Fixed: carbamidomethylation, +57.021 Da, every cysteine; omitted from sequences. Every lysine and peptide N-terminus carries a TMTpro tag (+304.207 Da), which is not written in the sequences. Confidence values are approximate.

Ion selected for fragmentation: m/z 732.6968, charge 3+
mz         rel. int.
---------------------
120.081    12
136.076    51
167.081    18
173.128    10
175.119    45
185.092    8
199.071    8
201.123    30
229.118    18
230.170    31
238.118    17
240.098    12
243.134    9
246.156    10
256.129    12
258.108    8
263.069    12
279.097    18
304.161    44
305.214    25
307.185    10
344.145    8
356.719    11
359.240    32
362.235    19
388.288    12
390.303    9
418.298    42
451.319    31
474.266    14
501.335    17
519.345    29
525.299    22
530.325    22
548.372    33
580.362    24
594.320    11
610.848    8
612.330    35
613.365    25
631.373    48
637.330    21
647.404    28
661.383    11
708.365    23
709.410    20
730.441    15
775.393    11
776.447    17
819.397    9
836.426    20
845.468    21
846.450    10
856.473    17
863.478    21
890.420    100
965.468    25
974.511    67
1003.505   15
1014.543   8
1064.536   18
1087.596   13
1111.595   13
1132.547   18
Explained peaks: 175.119 y1 +R; 246.156 y2 +A; 359.240 y3 +L; 474.266 y4 +D; 637.330 y5 +Y; 708.365 y6 +A; 836.426 y7 +Q; 965.468 y8 +E; 1064.536 y9 +V; 362.235 b1 +G; 525.299 b2 +Y; 612.330 b3 +S; 775.393 b4 +Y; 890.420 b5 +D; 1003.505 b6 +L; 1132.547 b7 +E; 819.397 y7-NH3; 594.320 b3-H2O; 136.076 immonium Y; 305.214 cleaved tag
Rank 1: GYSYDLEVEQAYDLAR (firm)
Cleavages seen: 15 of 15; From protein: Proteasome subunit beta type-5 (PSMB5, P28074); Organism: Homo sapiens; Order taken from the database: none
Likely also present: GPATVEDLPSAFEEK (3+, m/z 733.40): 451.319 y1; 530.325 b3; 580.362 y2; 631.373 b4; 709.410 y3; 730.441 b5; 856.473 y4; 974.511 b7; 1014.543 y6; 1087.596 b8; 1111.595 y7

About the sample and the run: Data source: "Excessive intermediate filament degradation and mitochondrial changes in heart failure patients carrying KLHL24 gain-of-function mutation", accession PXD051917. Sample from Homo sapiens. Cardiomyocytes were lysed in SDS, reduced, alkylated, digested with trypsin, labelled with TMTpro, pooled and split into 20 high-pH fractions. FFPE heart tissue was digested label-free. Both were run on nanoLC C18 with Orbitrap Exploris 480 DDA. The peptides come from proteins digested with trypsin. Tandem mass spectra were obtained on Orbitrap Exploris 480 by means of HCD fragmentation.